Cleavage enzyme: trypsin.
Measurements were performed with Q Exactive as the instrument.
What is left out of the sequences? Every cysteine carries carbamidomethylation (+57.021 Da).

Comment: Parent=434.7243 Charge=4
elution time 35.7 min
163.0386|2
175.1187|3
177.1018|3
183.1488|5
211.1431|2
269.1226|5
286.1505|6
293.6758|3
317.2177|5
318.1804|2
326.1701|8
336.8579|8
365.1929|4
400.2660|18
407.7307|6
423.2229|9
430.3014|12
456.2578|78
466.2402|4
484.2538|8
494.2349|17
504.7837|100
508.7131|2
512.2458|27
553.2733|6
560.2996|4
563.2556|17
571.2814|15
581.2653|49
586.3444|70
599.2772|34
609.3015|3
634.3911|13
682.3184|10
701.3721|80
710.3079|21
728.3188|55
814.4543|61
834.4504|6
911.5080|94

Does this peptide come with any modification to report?
No, none to report.

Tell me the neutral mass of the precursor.
Neutral mass: 1734.868 Da; formula: (m/z − 1.00728) × 4.

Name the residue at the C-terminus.
R, arginine.

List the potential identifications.
1. ERPESEPPLDWPKR [high, 99%]

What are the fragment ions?
175.1187 (y1) | 183.1488 (int(PL-28)) | 211.1431 (int(PL)) | 269.1226 (b2-17) | 286.1505 (b2) | 293.6758 (y4^2) | 326.1701 (int(PLD)) | 336.8579 (y8^3) | 365.1929 (b3-18) | 400.2660 (y3) | 407.7307 (y6^2) | 423.2229 (int(PPLD)) | 456.2578 (y7^2) | 484.2538 (a4) | 494.2349 (b4-18) | 504.7837 (y8^2) | 512.2458 (b4) | 560.2996 (y9-18^2) | 571.2814 (a5) | 581.2653 (b5-18) | 586.3444 (y4) | 599.2772 (b5) | 609.3015 (int(PPLDW)) | 701.3721 (y5) | 710.3079 (b6-18) | 728.3188 (b6) | 814.4543 (y6) | 911.5080 (y7)

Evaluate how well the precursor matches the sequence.
Expected m/z 434.7245; deviation -0.5 ppm.